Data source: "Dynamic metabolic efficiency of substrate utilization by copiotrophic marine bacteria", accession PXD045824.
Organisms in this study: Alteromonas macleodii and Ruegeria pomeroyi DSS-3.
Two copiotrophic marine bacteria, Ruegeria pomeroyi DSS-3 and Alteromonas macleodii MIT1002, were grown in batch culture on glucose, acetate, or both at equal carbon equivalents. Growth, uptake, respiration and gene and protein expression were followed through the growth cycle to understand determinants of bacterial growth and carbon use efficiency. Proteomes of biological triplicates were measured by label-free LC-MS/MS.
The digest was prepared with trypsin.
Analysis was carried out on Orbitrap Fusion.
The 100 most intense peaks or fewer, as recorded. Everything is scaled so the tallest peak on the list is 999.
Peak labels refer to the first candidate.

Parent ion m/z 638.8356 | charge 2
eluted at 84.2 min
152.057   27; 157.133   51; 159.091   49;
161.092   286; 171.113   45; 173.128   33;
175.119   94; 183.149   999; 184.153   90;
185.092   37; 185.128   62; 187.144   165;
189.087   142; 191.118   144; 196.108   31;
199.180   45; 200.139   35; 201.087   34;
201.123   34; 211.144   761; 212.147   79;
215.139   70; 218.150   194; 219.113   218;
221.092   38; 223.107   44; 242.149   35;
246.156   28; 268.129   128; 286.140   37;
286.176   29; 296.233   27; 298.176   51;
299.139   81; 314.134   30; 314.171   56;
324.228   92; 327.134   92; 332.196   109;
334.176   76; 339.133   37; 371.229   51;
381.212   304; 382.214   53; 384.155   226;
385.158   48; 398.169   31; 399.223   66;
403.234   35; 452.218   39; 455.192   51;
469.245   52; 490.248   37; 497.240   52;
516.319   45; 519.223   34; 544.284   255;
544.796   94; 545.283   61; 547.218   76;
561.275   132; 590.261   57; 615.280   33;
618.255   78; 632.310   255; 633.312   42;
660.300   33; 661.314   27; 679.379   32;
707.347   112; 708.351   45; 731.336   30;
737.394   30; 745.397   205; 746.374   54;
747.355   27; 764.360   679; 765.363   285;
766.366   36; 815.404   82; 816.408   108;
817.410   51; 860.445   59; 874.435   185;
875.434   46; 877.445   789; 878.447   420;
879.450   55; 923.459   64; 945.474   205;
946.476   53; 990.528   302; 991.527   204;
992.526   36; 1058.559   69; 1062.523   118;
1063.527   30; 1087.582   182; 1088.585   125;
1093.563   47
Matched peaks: 175.119 -> y1, 561.275 -> y5, 632.310 -> y6, 745.397 -> y7, 874.435 -> y8, 945.474 -> y9, 1058.559 -> y10, 219.113 -> b2, 332.196 -> b3, 403.234 -> b4, 615.280 -> y6-NH3, 191.118 -> a2, 633.312 -> y6 isotope, 875.434 -> y8 isotope, 946.476 -> y9 isotope
Peptide call: AFLAELAANNSR
Estimated probability: 0.98
Modifications: none
Monoisotopic mass: 1275.6571 Da
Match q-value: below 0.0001
Protein match: TIGR02453 family protein (SPO1259, Q5LU01)
Position in protein: 14-25
Species: Ruegeria pomeroyi
Order not fixed by the main ion series: A1-F2, A8-S11
Probably co-isolated: TSPLIGYYYAK/2 at m/z 638.33, with 189.087 -> b2, 218.150 -> y2, 286.140 -> b3, 381.212 -> y3, 399.223 -> b4, 764.360 -> y6, 877.445 -> y7, 990.528 -> y8, 1087.582 -> y9